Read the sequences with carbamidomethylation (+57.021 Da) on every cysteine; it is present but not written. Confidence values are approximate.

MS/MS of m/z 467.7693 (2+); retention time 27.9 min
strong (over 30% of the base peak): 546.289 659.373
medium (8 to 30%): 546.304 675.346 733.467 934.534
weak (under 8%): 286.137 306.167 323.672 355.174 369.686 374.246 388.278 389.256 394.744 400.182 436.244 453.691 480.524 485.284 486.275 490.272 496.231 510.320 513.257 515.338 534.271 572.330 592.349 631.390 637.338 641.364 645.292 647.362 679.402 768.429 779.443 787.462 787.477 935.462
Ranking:
  FKLGN[Deamidated]NLK 80%
  FKLGNN[Deamidated]LK 15%
Positional isomers that this scan does not fully resolve.
From protein: T9SS C-terminal target domain-containing protein (D1632_14900, A0A3M7L9F9); Protein positions: 263-270; Neutral mass: 933.524 Da
Ion assignments (top candidate):
659.37 y6+
546.29 y5+
675.35 b6+
934.53 parent+
787.46 y7+
389.26 b3+
400.18 int(LGN[Deamidated]N)

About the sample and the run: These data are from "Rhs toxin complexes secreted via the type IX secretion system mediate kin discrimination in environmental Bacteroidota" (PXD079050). Sample from Chryseobacterium nematophagum. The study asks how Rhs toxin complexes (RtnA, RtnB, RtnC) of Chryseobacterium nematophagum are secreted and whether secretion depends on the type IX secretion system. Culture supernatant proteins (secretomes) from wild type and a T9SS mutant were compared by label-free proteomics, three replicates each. Conditions of this sample: material: culture supernatant (secreted proteins); genotype: wild type; time: overnight culture; extract: TCA precipitation. enzyme=trypsin. Tandem mass spectra were obtained on timsTOF HT.